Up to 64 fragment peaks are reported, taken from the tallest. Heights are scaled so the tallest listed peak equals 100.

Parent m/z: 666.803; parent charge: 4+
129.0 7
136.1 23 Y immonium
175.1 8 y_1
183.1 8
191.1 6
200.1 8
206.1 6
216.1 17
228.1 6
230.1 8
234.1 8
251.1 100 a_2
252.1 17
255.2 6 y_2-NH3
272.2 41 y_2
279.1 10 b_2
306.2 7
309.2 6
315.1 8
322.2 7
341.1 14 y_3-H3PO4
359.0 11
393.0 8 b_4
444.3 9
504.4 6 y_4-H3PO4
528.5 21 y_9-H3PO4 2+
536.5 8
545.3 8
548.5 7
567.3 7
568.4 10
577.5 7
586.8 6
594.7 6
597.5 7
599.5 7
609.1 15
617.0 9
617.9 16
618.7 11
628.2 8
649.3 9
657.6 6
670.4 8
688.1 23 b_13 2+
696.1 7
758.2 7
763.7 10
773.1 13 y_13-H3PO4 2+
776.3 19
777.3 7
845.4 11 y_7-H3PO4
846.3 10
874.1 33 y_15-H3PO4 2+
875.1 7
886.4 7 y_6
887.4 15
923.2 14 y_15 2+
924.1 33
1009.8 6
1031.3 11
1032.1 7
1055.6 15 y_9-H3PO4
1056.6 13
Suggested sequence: DYGGISQVSDHQSHPIGFHYS[+79.9663]PR
ID confidence: 99%
Mods: phosphorylation on S21
Calculated mass: 2663.1554 Da
Share of listed intensity explained: 44%
Organism: Saccharomyces cerevisiae
Measured neutral mass: 2663.183 Da
Order not fixed by the main ion series: D1-Y2, I5-V8, S9-S13, H14-G17, F18-S21

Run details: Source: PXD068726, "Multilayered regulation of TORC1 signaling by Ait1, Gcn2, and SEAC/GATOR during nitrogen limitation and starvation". Sample: Saccharomyces cerevisiae. Cleavage enzyme: trypsin. For these measurements the instrument was Orbitrap Fusion Lumos. Fragment tolerance: 0.5 m/z.